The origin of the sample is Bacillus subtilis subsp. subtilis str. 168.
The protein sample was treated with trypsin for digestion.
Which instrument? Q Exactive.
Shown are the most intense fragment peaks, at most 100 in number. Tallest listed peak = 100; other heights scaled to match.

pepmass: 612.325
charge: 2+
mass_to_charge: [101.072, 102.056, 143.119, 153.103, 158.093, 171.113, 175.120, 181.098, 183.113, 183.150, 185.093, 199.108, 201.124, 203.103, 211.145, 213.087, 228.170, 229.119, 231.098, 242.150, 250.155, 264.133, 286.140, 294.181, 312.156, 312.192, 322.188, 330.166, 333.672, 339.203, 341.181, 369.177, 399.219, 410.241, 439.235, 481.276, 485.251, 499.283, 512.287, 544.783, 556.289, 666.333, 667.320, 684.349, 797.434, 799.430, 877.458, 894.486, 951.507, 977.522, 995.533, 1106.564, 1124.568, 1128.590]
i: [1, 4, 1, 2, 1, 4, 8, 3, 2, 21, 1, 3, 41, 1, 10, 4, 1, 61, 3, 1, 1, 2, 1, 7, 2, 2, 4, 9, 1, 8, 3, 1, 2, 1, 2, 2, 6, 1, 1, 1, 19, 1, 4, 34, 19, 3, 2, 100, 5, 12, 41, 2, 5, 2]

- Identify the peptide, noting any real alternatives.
  VETPLQAYFR - 0.99

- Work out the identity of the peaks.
  y1 175.120, y2 322.188, y3 485.251, y4 556.289, y5 684.349, y6 797.434, y6^2 399.219, y7 894.486, y8 995.533, y9 1124.568, b2 229.119, b3 330.166, y1-NH3 158.093, y5-NH3 667.320, y7-NH3 877.458, y7-NH3^2 439.235, y8-H2O 977.522, y9-H2O 1106.564, b3-H2O 312.156, a2 201.124, int TP-CO 171.113, int TP-H2O 181.098, int PL-CO 183.150, int TP 199.108, int ET-CO 203.103, int PL 211.145, int ET-H2O 213.087, int ET 231.098, int LQ 242.150, int TPL-H2O 294.181, int TPL 312.192, int PLQ 339.203, int PLQA 410.241, imm. Q 101.072, imm. E 102.056

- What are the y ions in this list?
  y1, y2, y3, y4, y5, y6, y7, y8 and y9.